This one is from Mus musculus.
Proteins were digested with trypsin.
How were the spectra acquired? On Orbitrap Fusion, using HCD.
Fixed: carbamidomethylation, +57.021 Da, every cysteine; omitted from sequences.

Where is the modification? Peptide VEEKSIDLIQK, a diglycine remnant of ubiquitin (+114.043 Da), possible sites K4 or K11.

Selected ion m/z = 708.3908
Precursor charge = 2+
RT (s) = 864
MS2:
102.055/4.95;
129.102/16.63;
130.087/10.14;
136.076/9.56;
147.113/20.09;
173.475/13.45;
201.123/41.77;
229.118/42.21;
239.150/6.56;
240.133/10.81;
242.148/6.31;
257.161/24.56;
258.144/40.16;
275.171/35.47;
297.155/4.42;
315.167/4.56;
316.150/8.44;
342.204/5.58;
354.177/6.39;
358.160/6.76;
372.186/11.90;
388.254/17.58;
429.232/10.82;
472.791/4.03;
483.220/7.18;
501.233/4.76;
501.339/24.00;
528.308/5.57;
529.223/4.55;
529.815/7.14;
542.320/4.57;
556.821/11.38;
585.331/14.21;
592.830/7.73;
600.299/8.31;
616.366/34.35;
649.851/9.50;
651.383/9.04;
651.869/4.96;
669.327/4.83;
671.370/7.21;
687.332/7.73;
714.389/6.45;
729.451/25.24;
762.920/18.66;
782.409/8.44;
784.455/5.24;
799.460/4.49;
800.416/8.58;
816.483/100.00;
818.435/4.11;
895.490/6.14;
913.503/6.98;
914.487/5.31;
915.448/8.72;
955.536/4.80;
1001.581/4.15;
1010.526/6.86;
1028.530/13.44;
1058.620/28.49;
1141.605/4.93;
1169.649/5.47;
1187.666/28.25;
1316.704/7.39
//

The ion evidence from y2 at 275.171, y5 at 616.366 and y7 at 816.483 matches a modified K4 and not a modification on K11. Assigned site K4: VEEK(gg)SIDLIQK.

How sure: high, 99%
Identified fragments:
immonium E	102.055
y1-H2O	129.102
y1-NH3	130.087
y1	147.113
a2	201.123
b2	229.118
int(IQ)	242.148
y2-H2O	257.161
y2-NH3	258.144
y2	275.171
int(SID)	316.150
int(IDL)	342.204
int(EK(gg)-H2O)	354.177
b3	358.160
int(EK(gg))	372.186
y3	388.254
int(SIDL)	429.232
int(EEK(gg)-H2O)	483.220
int(EEK(gg))	501.233
y4	501.339
y8++	529.815
y9-H2O++	585.331
b4	600.299
y5	616.366
y10-H2O++	649.851
b5-H2O	669.327
b5	687.332
y6	729.451
b6-H2O	782.409
y7-NH3	799.460
b6	800.416
y7	816.483
b7	915.448
b8	1028.530
y8	1058.620
b9	1141.605
y9-H2O	1169.649
y9	1187.666
y10	1316.704